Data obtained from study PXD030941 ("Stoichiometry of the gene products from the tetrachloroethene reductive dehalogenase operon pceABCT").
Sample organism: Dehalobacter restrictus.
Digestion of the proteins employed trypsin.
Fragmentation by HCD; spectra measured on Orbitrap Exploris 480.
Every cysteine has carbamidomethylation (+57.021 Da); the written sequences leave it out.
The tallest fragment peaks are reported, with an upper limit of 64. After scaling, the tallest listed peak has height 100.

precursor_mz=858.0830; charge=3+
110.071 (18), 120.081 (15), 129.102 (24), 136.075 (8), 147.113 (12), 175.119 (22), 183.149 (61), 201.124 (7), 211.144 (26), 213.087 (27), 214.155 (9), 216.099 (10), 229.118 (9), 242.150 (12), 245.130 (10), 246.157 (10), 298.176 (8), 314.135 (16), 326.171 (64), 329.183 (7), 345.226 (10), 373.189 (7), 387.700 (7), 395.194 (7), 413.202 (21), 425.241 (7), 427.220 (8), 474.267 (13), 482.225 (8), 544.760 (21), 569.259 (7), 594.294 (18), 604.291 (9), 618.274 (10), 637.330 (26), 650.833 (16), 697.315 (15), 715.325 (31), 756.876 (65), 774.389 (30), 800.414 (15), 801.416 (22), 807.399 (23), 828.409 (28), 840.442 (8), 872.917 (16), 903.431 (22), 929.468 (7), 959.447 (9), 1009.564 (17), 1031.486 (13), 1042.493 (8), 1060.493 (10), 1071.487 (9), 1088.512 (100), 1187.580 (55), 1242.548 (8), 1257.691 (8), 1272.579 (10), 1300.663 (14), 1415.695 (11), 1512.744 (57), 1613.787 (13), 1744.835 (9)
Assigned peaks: 175.12: y1 +R; 246.16: y2 +A; 345.23: y3 +V; 474.27: y4 +E; 637.33: y5 +Y; 774.39: y6 +H; 387.70: y6(2+); 903.43: y7 +E; 1031.49: y8 +Q; 1088.51: y9 +G; 544.76: y9(2+); 1187.58: y10 +V; 594.29: y10(2+); 1300.66: y11 +I; 650.83: y11(2+); 1415.70: y12 +D; 1512.74: y13 +P; 756.88: y13(2+); 1613.79: y14 +T; 807.40: y14(2+); 1744.84: y15 +M; 872.92: y15(2+); 929.47: y16(2+) +I; 211.14: b2 +PL; 326.17: b3 +D; 413.20: b4 +S; 715.33: b7 +SSQ; 828.41: b8 +I; 959.45: b9 +M; 1060.49: b10 +T; 1272.58: b12 +PD; 1071.49: y9-17; 395.19: b4-18; 482.23: b5-18; 569.26: b6-18; 697.32: b7-18; 1042.49: b10-18; 183.15: a2; 298.18: a3; 800.41: a8; 201.12: internal LD-28; 213.09: internal PD; 214.16: internal QI-28; 216.10: internal SQ; 229.12: internal LD; 242.15: internal QI; 245.13: internal IM; 314.14: internal TPD; 329.18: internal SQI; 373.19: internal QIM; 425.24: internal PDIV; 427.22: internal TPDI; 110.07: immonium H; 136.08: immonium Y
Likeliest peptide: PLDSSSQIMTPDIVGQEHYEVAR (prob. 0.99)
Mods: none; Chemical formula: C110H174N30O39S; Mass error: -0.1 ppm; Explained intensity: 89%; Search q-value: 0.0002; Observed mass: 2571.227 Da; Peptide ends: one end was not made by the enzyme; Order not fixed by the main ion series: P1-L2, S5-Q7